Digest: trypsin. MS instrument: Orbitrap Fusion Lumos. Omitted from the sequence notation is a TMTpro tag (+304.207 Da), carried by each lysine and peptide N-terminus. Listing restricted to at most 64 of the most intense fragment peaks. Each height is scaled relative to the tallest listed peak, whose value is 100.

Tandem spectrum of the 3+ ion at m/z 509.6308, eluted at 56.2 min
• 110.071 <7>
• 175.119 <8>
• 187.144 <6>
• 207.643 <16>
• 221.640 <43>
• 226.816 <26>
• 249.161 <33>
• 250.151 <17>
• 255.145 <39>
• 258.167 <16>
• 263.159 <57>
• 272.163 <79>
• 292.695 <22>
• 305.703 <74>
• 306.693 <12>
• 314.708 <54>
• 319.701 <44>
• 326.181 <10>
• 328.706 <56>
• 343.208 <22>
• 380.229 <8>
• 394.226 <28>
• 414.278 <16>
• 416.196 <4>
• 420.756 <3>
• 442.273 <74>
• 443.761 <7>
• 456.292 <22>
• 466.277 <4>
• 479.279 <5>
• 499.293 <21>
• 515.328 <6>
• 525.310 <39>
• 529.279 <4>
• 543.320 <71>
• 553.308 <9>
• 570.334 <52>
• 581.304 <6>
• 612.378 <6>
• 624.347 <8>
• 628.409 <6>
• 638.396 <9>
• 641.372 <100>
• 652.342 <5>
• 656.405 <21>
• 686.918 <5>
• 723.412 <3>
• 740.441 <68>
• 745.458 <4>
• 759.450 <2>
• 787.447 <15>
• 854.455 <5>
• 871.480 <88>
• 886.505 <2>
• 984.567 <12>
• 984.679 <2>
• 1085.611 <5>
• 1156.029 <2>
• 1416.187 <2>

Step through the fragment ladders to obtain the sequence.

The precursor is at m/z 509.6308, its charge is 3+, and its neutral mass is 1525.871 Da.

y ions read from the C-terminal end; the starting point is water plus a proton (19.018):
y1 175.119: +156.101 = R
y3 343.208: +168.089 = possibly A + P (order not shown)
y4 456.292: +113.084 = L/I
y5 570.334: +114.042 = N
y6 641.372: +71.038 = A
y7 740.441: +99.069 = V
y8 871.480: +131.039 = M
y9 984.567: +113.087 = L/I
y10 1085.611: +101.044 = T
Remainder from the last y ion to MH+: 441.27 = H with the terminal +304.21

b series from the N-terminal end, starting value H+ (1.007):
b1 442.273: +441.266 = H with the terminal +304.21
b2 543.320: +101.047 = T
b3 656.405: +113.085 = L/I
b4 787.447: +131.042 = M
b5 886.505: +99.058 = V

From these steps alone: HTLMVANL{168.089}R. L = Leu or Ile.

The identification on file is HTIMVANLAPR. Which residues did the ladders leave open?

168.089: AP, 168.090 by calculation
The peptide's calculated mass is 1525.872 Da.

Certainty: 99%
Fragment ions:
* 110.071 = immonium H
* 175.119 = y1
* 221.640 = b1^2
* 255.145 = y2-17
* 263.159 = b2-18^2
* 272.163 = b2^2
* 319.701 = b3-18^2
* 326.181 = y3-17
* 328.706 = b3^2
* 343.208 = y3
* 394.226 = b4^2
* 414.278 = a1
* 416.196 = int. MVAN
* 442.273 = b1
* 443.761 = b5^2
* 456.292 = y4
* 479.279 = b6^2
* 515.328 = a2
* 525.310 = b2-18
* 543.320 = b2
* 553.308 = y5-17
* 570.334 = y5
* 624.347 = y6-17
* 628.409 = a3
* 638.396 = b3-18
* 641.372 = y6
* 656.405 = b3
* 723.412 = y7-17
* 740.441 = y7
* 759.450 = a4
* 787.447 = b4
* 854.455 = y8-17
* 871.480 = y8
* 886.505 = b5
* 984.567 = y9
* 1085.611 = y10